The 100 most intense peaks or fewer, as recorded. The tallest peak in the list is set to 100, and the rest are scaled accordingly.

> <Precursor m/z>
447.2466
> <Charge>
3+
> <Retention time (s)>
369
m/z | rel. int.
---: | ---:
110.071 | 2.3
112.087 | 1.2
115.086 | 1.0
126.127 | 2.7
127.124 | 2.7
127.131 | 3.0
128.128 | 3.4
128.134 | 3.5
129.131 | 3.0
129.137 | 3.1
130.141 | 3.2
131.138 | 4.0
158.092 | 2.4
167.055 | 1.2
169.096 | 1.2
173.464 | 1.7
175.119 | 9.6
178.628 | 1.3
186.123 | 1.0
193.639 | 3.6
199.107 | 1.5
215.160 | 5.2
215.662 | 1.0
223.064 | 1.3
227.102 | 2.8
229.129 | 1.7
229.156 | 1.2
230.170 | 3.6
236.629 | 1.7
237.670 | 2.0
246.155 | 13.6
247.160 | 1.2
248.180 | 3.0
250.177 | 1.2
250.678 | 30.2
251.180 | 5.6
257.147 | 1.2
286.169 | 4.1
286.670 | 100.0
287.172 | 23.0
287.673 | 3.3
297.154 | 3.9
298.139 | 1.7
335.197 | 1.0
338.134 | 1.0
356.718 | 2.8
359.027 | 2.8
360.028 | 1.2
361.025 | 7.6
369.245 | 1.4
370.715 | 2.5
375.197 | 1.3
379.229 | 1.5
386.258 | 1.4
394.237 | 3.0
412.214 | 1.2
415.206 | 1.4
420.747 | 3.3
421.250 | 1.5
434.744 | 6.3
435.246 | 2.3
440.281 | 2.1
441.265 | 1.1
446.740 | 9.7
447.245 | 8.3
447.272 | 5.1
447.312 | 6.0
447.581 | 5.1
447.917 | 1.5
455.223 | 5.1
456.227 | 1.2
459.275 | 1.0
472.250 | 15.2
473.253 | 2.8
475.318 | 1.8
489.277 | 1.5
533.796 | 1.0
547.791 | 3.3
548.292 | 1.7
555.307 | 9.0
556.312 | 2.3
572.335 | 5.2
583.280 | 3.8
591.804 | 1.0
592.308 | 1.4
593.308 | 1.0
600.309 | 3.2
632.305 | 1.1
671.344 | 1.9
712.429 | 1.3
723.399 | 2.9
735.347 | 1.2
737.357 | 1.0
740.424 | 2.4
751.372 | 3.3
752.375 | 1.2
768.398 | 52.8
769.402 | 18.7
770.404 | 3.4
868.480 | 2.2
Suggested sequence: (tmt)-RADPAQPEAR
Match confidence: almost certain
Chemical formula: C53[13C]4H95N18[15N]O18 | Share of listed intensity explained: 75% | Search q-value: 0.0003 | Species: Chaetomium thermophilum | Neutral mass: 1338.718 Da
Fragment assignments: {"286.670": "b(3)++", "768.398": "y(7)", "287.172": "b(3)++ M+1", "769.402": "y(7) M+1", "472.250": "y(4)", "246.155": "y(2)", "175.119": "y(1)", "555.307": "b(3)-NH3", "447.245": "p+++", "434.744": "b(6)++", "572.335": "b(3)", "447.581": "p+++ M+1", "455.223": "y(4)-NH3", "131.138": "reporter ion", "297.154": "int(PAQ)", "583.280": "y(5)-NH3", "193.639": "b(1)++", "230.170": "tag ion", "128.134": "reporter ion", "128.128": "reporter ion", "770.404": "y(7) M+2", "287.673": "b(3)++ M+2", "751.372": "y(7)-NH3", "547.791": "b(8)++", "130.141": "reporter ion", "600.309": "y(5)", "129.137": "reporter ion", "129.131": "reporter ion", "127.131": "reporter ion", "723.399": "b(5)-NH3", "227.102": "int(PE)", "473.253": "y(4) M+1", "126.127": "reporter ion", "127.124": "reporter ion", "370.715": "b(5)++", "740.424": "b(5)", "158.092": "y(1)-NH3", "435.246": "b(6)++ M+1", "556.312": "b(3)-NH3 M+1", "868.480": "b(6)", "440.281": "b(2)-NH3", "671.344": "y(6)", "298.139": "int(PEA)", "236.629": "y(4)++", "548.292": "b(8)++ M+1", "229.129": "y(2)-NH3", "447.917": "p+++ M+2", "199.107": "int(PE-CO)", "712.429": "a(5)", "375.197": "y(3)", "247.160": "y(2) M+1", "169.096": "int(PA)", "456.227": "y(4)-NH3 M+1", "752.375": "y(7)-NH3 M+1", "229.156": "b(2)++", "112.087": "immonium R-NH3", "335.197": "b(4)++"}

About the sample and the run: Origin (species): Thermochaetoides thermophila. Conditions of this sample: strain: CGMCC 3.17990; material: mycelium; medium: CCM medium; time: 3 days growth; temperature: 30, 50 and 55 °C mixed in one TMT set; fraction: 4. Proteins were cut into peptides with trypsin. Spectra were acquired by HCD fragmentation; the instrument was Q Exactive Plus.